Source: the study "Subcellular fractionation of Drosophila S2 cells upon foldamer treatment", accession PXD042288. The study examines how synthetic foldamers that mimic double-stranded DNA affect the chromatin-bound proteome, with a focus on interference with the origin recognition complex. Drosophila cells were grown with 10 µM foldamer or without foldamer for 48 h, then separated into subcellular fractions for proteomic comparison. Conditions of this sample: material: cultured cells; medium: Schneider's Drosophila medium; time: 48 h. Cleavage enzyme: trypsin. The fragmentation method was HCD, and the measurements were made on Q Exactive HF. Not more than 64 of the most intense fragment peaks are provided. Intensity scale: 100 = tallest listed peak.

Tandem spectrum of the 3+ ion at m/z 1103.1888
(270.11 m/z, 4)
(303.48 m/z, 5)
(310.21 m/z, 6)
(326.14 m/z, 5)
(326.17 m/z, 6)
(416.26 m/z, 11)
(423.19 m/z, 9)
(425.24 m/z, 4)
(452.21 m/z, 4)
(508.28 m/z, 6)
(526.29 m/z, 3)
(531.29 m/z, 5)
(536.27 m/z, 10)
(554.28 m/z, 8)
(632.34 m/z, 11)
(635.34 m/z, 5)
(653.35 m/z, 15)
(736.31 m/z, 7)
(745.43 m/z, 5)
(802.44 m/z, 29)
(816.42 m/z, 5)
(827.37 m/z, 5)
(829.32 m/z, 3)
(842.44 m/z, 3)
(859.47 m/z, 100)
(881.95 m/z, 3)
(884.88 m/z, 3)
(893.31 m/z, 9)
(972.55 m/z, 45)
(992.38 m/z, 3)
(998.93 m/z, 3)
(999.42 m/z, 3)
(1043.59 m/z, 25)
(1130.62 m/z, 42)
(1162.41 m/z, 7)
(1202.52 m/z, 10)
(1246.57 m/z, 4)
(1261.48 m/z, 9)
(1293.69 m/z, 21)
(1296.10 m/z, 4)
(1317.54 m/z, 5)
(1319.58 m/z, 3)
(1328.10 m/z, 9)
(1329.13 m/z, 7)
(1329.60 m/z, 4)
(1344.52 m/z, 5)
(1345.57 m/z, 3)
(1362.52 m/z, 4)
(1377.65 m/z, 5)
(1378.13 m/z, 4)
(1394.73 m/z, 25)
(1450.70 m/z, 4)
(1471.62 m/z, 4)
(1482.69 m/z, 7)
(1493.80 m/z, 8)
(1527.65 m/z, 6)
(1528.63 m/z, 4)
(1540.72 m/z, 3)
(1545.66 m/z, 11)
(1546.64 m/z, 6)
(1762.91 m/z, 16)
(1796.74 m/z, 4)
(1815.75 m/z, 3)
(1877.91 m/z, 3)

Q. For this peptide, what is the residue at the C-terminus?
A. It is arginine (R).

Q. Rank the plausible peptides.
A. EVDPLVYNM[+15.9949]SHEDPGDVTYSAIGGLTDQIR (99%)

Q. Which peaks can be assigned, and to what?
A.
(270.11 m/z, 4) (int(DPG))
(303.48 m/z, 5) (?)
(310.21 m/z, 6) (int(PLV))
(326.14 m/z, 5) (b3-H2O)
(326.17 m/z, 6) (int(DPL))
(416.26 m/z, 11) (y3)
(423.19 m/z, 9) (b4-H2O)
(425.24 m/z, 4) (int(VDPL))
(452.21 m/z, 4) (?)
(508.28 m/z, 6) (?)
(526.29 m/z, 3) (a5)
(531.29 m/z, 5) (y4)
(536.27 m/z, 10) (b5-H2O)
(554.28 m/z, 8) (b5)
(632.34 m/z, 11) (y5)
(635.34 m/z, 5) (b6-H2O)
(653.35 m/z, 15) (b6)
(736.31 m/z, 7) (?)
(745.43 m/z, 5) (y6)
(802.44 m/z, 29) (y7)
(816.42 m/z, 5) (b7)
(827.37 m/z, 5) (?)
(829.32 m/z, 3) (?)
(842.44 m/z, 3) (y8-NH3)
(859.47 m/z, 100) (y8)
(881.95 m/z, 3) (y17++)
(884.88 m/z, 3) (?)
(893.31 m/z, 9) (?)
(972.55 m/z, 45) (y9)
(992.38 m/z, 3) (?)
(998.93 m/z, 3) (b18-H2O++)
(999.42 m/z, 3) (b18-NH3++)
(1043.59 m/z, 25) (y10)
(1130.62 m/z, 42) (y11)
(1162.41 m/z, 7) (?)
(1202.52 m/z, 10) (?)
(1246.57 m/z, 4) (y23++)
(1261.48 m/z, 9) (?)
(1293.69 m/z, 21) (y12)
(1296.10 m/z, 4) (y24-CH4SO++)
(1317.54 m/z, 5) (?)
(1319.58 m/z, 3) (y24-NH3++)
(1328.10 m/z, 9) (y24++)
(1329.13 m/z, 7) (?)
(1329.60 m/z, 4) (b25-H2O++)
(1344.52 m/z, 5) (?)
(1345.57 m/z, 3) (?)
(1362.52 m/z, 4) (?)
(1377.65 m/z, 5) (y25++)
(1378.13 m/z, 4) (?)
(1394.73 m/z, 25) (y13)
(1450.70 m/z, 4) (y27-CH4SO++)
(1471.62 m/z, 4) (?)
(1482.69 m/z, 7) (y27++)
(1493.80 m/z, 8) (y14)
(1527.65 m/z, 6) (b13-H2O)
(1528.63 m/z, 4) (b13-NH3)
(1540.72 m/z, 3) (?)
(1545.66 m/z, 11) (b13)
(1546.64 m/z, 6) (?)
(1762.91 m/z, 16) (y17)
(1796.74 m/z, 4) (b16-H2O)
(1815.75 m/z, 3) (?)
(1877.91 m/z, 3) (y18)

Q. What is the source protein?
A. LP16188p (Rpt4-RA, C1C3F8), residues 131 to 160; the same sequence is also encoded elsewhere (other genes: 1).

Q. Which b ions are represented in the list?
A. b5, b6, b7 and b13.

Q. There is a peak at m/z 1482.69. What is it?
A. What appears at m/z 1482.69 is y27++, namely the last 27 residues (PLVYNMSHEDPGDVTYSAIGGLTDQIR), charge 2+.

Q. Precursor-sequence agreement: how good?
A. By calculation the m/z is 1103.1856, which means an error of +2.9 ppm.